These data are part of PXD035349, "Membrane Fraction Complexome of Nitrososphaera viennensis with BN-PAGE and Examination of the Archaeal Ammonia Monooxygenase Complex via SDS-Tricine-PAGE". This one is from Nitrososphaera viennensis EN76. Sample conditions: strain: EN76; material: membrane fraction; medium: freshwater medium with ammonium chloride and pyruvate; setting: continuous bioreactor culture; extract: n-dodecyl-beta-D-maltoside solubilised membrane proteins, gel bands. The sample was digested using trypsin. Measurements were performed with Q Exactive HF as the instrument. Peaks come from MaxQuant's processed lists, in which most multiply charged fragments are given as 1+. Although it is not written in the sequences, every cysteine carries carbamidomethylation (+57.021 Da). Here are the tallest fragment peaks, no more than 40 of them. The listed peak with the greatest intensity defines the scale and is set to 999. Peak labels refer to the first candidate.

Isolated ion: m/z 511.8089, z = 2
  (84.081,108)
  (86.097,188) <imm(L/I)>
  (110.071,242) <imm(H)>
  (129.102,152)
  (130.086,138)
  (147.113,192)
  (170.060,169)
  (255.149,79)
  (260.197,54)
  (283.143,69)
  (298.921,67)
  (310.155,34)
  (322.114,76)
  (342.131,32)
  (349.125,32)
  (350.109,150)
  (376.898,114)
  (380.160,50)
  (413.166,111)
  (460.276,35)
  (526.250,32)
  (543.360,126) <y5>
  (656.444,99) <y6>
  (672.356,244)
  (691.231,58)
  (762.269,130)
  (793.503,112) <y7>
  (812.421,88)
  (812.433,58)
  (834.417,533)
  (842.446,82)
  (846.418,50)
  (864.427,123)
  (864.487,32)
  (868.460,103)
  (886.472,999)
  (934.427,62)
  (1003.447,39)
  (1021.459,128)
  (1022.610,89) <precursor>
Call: AGTHLAAILR
Probability: 90%
Elemental formula: C45H79N15O12
Monoisotopic mass: 1021.6033 Da
Explained intensity: 16%
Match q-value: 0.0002
Protein match: (R)-citramalate synthase (cimA, A0A060HCK4)
Organism: Nitrososphaera viennensis
Observed mass: 1021.603 Da
Residues the ladder does not order: A1-T3, A6-R10